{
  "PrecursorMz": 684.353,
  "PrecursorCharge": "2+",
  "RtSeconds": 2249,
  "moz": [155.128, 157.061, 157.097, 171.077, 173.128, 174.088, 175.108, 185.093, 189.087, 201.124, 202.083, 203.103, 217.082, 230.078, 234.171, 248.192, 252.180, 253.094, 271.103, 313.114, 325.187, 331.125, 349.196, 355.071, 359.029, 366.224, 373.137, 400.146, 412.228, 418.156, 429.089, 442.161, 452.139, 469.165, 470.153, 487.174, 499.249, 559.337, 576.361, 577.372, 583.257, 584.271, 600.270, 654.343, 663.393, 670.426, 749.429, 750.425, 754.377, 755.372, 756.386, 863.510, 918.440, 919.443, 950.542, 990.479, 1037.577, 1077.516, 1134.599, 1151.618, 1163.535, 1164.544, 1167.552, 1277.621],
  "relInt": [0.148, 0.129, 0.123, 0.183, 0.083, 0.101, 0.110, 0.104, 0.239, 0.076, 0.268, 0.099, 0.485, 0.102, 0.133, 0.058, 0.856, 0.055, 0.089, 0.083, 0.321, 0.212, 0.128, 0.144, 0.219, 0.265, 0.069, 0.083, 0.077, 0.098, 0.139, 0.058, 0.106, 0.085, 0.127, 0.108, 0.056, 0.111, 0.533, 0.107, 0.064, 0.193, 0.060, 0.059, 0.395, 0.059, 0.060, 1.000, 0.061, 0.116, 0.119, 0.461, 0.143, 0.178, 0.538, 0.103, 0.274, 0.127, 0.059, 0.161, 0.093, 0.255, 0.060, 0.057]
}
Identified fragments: 155.128 is y_1 +K[+8.0142], 252.180 is y_2 +P, 366.224 is y_3 +N, 576.361 is y_5 +PL, 663.393 is y_6 +S, 750.425 is y_7 +S, 863.510 is y_8 +L, 950.542 is y_9 +S, 1037.577 is y_10 +S, 1151.618 is y_11 +N, 217.082 is b_2 +TD, 331.125 is b_3 +N, 418.156 is b_4 +S, 234.171 is y_2-H2O, 349.196 is y_3-NH3, 559.337 is y_5-NH3, 1134.599 is y_11-NH3, 313.114 is b_3-H2O, 400.146 is b_4-H2O, 600.270 is b_6-H2O, 189.087 is a_2, 157.097 is internal SP-CO, 173.128 is internal SL-CO, 174.088 is internal NS-CO, 185.093 is internal SP, 201.124 is internal SL, 202.083 is internal NS, 230.078 is internal DN, 325.187 is internal PLN
Candidate sequences:
* TDNSSLSSPLNPK[+8.0142], 0.99
Theoretical neutral mass: 1366.6820 Da; Matched intensity: 67%; Cleavages seen: 10 of 12; Protein: Tyrosine-protein kinase BAZ1B (BAZ1B, Q9UIG0); Residues: 323-335; Species: Homo sapiens; Precursor neutral mass: 1366.691 Da

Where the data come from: Organism of origin: Homo sapiens. The study asks how cells tolerate RNA damage caused by the chemotherapeutic nucleoside analogue azacytidine, and identifies RNF25 as a resistance factor and GCN1/GCN2 as mediators of the integrated stress response. Triple-SILAC-labelled HAP1 cells of different genotypes (control AAVS, RNF25, GCN1 or GCN2 knockout) were treated with cytidine or azacytidine for 4 hours. Labels were pooled, and ubiquitylome (diGly) and phosphoproteome enrichments were analysed. SILAC HAP1 lysates (RIPA, 500 mM NaCl, sonication) pooled 1:1:1, acetone precipitated, trypsin digested; diGly antibody or TiO2 enrichment, SCX fractionation, StageTips; nanoLC C18 55 cm, DDA top15 HCD on Orbitrap. The peptides result from digestion with trypsin. Measured on Q Exactive Plus (HCD).